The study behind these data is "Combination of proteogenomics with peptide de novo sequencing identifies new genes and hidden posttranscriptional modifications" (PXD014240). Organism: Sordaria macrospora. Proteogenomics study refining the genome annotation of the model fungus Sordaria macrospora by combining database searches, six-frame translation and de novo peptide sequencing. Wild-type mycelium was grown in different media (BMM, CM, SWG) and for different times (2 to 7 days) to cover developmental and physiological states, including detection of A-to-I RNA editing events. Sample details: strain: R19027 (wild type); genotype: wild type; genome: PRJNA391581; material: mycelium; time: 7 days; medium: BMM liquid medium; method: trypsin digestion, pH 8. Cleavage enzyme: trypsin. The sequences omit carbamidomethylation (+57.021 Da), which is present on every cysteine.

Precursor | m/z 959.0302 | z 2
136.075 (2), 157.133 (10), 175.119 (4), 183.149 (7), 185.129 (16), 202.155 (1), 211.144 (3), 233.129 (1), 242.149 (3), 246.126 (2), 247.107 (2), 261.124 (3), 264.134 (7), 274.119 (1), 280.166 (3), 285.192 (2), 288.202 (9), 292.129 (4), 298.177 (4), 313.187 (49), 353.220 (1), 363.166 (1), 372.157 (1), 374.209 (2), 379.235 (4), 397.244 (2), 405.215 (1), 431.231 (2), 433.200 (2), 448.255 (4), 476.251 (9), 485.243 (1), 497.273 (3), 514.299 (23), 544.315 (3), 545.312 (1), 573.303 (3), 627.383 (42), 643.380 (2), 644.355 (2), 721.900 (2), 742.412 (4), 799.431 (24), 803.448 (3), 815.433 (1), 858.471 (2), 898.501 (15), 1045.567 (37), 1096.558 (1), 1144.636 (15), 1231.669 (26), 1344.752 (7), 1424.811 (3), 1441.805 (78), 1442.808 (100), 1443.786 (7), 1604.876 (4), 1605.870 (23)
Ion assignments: 175.12 -> y1 +R, 288.20 -> y2 +L, 514.30 -> y4 +PE, 627.38 -> y5 +I, 742.41 -> y6 +D, 799.43 -> y7 +G, 898.50 -> y8 +V, 1045.57 -> y9 +F, 1144.64 -> y10 +V, 1231.67 -> y11 +S, 1344.75 -> y12 +I, 1441.81 -> y13 +P, 1604.88 -> y14 +Y, 185.13 -> b2 +AL, 313.19 -> b3 +Q, 476.25 -> b4 +Y, 573.30 -> b5 +P, 497.27 -> y4-NH3, 157.13 -> a2, 285.19 -> a3, 448.26 -> a4, 545.31 -> a5, 183.15 -> internal PI-CO, 211.14 -> internal PI, 233.13 -> internal YP-CO, 242.15 -> internal LQ, 261.12 -> internal YP, 264.13 -> internal QY-CO, 280.17 -> internal PIS-H2O, 292.13 -> internal QY, 298.18 -> internal PIS, 374.21 -> internal YPI, 397.24 -> internal PISV, 405.22 -> internal LQY, 544.32 -> internal PISVF, 643.38 -> internal PISVFV, 136.08 -> imm. Y, 1442.81 -> y13 iso1
Leading candidate: ALQYPISVFVGDIPELR
Assignment confidence: very strong
PTMs: none | Theoretical neutral mass: 1916.0407 Da | Precursor error: +2.7 ppm | Backbone bonds with an ion: 14 of 16 | Protein's organism: Sordaria macrospora | Order not fixed by the main ion series: A1-L2, P14-E15